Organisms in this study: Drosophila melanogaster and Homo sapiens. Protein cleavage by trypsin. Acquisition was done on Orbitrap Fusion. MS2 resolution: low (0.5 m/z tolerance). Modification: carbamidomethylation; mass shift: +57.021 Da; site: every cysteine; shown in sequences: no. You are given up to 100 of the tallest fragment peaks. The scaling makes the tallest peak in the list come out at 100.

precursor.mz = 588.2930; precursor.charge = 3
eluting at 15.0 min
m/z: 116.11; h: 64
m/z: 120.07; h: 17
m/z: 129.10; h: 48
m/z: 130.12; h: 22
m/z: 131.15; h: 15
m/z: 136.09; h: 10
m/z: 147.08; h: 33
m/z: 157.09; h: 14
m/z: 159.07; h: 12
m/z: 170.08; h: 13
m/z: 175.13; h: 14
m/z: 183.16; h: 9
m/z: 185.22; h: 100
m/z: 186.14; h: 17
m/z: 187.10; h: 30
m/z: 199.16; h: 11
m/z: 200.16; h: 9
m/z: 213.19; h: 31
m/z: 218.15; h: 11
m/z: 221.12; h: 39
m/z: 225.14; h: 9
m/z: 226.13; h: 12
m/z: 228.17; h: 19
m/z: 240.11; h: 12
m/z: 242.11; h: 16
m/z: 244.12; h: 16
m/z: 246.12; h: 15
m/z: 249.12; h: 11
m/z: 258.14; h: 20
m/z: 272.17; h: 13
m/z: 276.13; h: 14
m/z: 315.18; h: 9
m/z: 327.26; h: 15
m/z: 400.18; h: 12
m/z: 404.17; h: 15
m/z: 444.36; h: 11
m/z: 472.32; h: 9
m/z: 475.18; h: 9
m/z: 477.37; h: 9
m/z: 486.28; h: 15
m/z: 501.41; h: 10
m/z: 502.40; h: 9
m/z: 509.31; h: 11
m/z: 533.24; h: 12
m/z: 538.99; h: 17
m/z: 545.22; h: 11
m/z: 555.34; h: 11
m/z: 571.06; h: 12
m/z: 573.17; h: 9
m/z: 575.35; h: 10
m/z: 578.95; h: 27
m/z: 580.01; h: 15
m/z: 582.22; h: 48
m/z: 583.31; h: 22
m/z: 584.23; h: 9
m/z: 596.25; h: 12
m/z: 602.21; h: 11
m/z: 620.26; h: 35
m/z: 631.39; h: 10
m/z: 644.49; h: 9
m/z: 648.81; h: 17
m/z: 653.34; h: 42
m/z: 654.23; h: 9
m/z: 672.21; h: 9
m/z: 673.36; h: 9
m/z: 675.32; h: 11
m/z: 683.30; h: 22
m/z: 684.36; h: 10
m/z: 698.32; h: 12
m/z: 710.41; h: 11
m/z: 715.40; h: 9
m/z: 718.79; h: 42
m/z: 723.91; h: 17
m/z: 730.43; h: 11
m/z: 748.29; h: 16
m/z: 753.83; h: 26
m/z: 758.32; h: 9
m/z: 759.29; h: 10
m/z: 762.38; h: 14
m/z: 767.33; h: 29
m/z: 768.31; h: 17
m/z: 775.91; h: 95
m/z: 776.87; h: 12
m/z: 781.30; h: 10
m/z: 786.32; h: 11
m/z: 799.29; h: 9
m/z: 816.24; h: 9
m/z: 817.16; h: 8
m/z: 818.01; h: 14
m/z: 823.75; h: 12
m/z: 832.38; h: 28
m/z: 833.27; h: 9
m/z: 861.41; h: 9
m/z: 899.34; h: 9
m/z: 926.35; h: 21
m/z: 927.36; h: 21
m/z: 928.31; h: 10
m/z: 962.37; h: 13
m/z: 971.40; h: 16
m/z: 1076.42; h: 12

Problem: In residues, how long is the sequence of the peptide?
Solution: Residues: 16.

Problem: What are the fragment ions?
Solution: 147.08 = y1 +K | 276.13 = y2 +E | 404.17 = y4 +GA | 533.24 = y5 +E | 620.26 = y6 +S | 748.29 = y7 +K | 861.41 = y8 +L | 962.37 = y9 +T | 1076.42 = y10 +N | 538.99 = y10²⁺ | 596.25 = y11²⁺ +D | 653.34 = y12²⁺ +N | 718.79 = y13²⁺ +M | 775.91 = y14²⁺ +N | 832.38 = y15²⁺ +L | 213.19 = b2 +VL | 327.26 = b3 +N | 129.10 = y1-H2O | 185.22 = a2 | 582.22 = prec-H2O³⁺

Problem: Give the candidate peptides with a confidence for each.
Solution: VLNMNDNTLKSEGAEK (prob. 0.99)

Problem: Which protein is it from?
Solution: Ran GTPase-activating protein (RanGAP, Q9VIW3, Drosophila melanogaster), residues 236 to 251; the same sequence is also encoded elsewhere (other genes: 1).

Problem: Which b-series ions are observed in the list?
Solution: b2 and b3.

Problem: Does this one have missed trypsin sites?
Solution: Yes: after K10 (1 in all).